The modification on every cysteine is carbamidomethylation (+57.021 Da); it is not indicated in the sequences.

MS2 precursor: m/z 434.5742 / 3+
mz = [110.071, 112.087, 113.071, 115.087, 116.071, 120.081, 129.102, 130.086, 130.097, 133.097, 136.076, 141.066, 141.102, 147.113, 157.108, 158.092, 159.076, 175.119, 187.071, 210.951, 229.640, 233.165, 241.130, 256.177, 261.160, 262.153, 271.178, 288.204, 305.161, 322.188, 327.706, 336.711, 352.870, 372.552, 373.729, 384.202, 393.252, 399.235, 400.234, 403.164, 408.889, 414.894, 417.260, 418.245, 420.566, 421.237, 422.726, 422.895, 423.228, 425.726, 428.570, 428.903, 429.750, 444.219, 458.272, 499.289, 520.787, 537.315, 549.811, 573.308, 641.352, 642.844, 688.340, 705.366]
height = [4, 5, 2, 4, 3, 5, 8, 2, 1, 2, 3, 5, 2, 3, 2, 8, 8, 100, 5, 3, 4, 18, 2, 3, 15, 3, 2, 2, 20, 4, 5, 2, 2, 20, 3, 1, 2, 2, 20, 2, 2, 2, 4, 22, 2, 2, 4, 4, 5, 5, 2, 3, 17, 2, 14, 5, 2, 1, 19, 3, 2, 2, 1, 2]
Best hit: GETRPFRPVSR [confident, 99%]
Modified residues: none
Chemical formula: C56H92N20O16
Calculated monoisotopic mass: 1300.7000 Da
Precursor mass error: +0.6 ppm
Backbone bonds with an ion: 6 of 10
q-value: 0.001
Taxon: Dehalobacter restrictus
Labelled peaks: imm(R-NH3) = 112.087, imm(F) = 120.081, y1-H2O = 157.108, y1-NH3 = 158.092, a2 = 159.076, y1 = 175.119, b2 = 187.071, y4++ = 229.640, y2 = 262.153, y9+++ = 372.552, y7-NH3++ = 421.237, b7++ = 422.726, b7++ M+1 = 423.228, parent-H2O+++ = 428.570, parent-NH3+++ = 428.903, y7++ = 429.750, b4 = 444.219, y4 = 458.272, y8-NH3++ = 499.289, b9++ = 520.787, y9-NH3++ = 549.811, b6 = 688.340

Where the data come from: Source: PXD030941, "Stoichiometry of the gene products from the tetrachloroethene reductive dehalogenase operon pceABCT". The sample material stems from Dehalobacter restrictus. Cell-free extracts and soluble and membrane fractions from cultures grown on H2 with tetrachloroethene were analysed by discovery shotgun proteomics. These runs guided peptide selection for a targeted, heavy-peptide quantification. Cleavage enzyme: trypsin. Fragmentation: HCD; instrument: Orbitrap Exploris 480.